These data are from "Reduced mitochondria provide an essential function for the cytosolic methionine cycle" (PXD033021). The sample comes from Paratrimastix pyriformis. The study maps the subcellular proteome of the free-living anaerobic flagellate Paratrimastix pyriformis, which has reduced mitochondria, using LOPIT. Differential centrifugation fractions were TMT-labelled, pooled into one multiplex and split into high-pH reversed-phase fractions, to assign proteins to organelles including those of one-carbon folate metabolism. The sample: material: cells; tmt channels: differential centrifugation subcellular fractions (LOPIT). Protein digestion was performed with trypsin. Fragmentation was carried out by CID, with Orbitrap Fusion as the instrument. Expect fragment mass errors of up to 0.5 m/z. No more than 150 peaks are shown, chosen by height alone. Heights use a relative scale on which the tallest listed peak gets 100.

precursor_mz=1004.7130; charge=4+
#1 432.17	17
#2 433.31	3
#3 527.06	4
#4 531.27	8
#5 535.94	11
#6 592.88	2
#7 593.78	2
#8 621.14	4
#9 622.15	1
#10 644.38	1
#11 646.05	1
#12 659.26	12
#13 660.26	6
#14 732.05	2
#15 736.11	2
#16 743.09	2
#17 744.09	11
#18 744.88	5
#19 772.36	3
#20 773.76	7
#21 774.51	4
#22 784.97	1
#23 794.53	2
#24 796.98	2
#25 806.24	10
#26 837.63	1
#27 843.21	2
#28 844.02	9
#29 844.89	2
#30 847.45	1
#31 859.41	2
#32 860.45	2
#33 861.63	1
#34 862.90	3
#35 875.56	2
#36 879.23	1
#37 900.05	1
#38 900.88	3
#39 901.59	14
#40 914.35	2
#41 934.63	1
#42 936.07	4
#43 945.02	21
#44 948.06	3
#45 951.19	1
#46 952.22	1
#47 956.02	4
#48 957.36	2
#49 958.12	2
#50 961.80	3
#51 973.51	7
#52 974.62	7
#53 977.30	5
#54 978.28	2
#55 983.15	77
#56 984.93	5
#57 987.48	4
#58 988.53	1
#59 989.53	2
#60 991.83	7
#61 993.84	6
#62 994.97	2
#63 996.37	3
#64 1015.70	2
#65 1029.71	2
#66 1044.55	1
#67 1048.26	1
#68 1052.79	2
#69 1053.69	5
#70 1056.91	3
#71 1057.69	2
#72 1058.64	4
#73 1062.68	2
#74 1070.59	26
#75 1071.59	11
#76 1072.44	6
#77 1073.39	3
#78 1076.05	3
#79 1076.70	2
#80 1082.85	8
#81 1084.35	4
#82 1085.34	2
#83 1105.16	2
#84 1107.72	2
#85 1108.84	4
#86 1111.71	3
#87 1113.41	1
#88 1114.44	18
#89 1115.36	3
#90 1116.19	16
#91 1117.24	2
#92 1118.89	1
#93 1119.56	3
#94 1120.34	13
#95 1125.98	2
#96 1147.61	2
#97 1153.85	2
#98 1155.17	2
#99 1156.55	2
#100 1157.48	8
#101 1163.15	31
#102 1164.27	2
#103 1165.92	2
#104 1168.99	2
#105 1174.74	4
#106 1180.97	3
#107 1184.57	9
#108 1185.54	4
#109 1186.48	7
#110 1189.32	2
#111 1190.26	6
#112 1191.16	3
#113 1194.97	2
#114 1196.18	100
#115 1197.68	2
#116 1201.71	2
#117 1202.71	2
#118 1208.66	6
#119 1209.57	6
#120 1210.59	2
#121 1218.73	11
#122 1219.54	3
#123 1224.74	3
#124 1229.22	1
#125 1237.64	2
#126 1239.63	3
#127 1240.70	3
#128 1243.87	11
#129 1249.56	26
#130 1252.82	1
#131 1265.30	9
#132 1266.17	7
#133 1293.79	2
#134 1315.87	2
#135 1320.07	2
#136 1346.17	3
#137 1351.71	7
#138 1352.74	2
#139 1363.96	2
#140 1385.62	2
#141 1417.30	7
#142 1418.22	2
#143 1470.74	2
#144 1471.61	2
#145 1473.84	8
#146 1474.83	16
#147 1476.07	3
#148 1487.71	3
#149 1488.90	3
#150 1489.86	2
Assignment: [TMT6plex]-LYDHLFM[Oxidation]HEDPNEVEDWLGDMNPNSLQVC[Carbamidomethyl]PR, probability 98%
Mods: a TMT 6/10/11-plex tag on the N-terminus, oxidation on M7 and carbamidomethylation on C29
Chemical formula: C172[13C]4H260N45[15N]O56S3
Error: +1.3 ppm
Matched intensity: 32%
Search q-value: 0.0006
Protein: glutamine--tRNA ligase (PAPYR_2615, A0ABQ8URK0)
Residues: 672-702
Protein's organism: Paratrimastix pyriformis
Fragment matches:
b22 3+ 983.15
y9 1070.59
b21 3+ 945.02
y3 432.17
y5 659.26
b16 3+ or y13 2+ 744.09
y9 2+ 535.94
y9 iso1 1071.59
b17 3+ 806.24
y10 1184.57
b18 2+ 1265.30
b18 3+ 844.02
b22 2+ 1473.84
y4 531.27
y8 973.51
y5 iso1 660.26
y10 iso1 1185.54
y13 1487.71
y3 iso1 433.31
y6 772.36
y13 iso1 1488.90
b7-H2O 1147.61
y7 859.41
y7 iso1 860.45